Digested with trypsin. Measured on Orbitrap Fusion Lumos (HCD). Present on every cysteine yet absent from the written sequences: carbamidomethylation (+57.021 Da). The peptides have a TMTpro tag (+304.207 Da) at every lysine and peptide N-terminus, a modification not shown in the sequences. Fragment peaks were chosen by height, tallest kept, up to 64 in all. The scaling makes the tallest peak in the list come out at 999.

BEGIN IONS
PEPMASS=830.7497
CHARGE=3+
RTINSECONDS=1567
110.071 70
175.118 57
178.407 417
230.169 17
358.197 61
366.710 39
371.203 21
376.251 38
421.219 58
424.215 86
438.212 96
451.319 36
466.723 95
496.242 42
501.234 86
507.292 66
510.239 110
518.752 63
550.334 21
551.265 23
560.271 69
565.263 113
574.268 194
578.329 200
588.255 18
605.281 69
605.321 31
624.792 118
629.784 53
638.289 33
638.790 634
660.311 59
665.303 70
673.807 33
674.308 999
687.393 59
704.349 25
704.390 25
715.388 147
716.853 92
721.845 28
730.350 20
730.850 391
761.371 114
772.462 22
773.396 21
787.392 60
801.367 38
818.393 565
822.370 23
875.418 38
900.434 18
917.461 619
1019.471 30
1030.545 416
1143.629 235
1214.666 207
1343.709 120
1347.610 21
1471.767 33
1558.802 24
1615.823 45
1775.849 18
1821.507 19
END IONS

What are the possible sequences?
AMAHCGSQEALIVGGVGCNVR
Match confidence: high, 99%

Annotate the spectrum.
y1+: 175.118
y5+: 605.281
y6+: 704.349
y7+: 761.371
y8+: 818.393
y9+: 917.461
y10+: 1030.545
y11+: 1143.629
y12+: 1214.666
y13+: 1343.709
y14+: 1471.767
y15+: 1558.802
y16+: 1615.823
y17+: 1775.849
b1+: 376.251
b2+: 507.292
b3+: 578.329
b4+: 715.388
b4++: 358.197
b5+: 875.418
b5++: 438.212
b6++: 466.723
b7+: 1019.471
b7++: 510.239
b8++: 574.268
b9++: 638.790
b10+: 1347.610
b10++: 674.308
b11++: 730.850
b12++: 787.392
y3-NH3+: 371.203
y5-NH3+: 588.255
y8-NH3+: 801.367
y9-NH3+: 900.434
b7-H2O++: 501.234
b8-H2O++: 565.263
b9-H2O++: 629.784
b10-H2O++: 665.303
b11-H2O++: 721.845
a3+: 550.334
a4+: 687.393
imm H: 110.071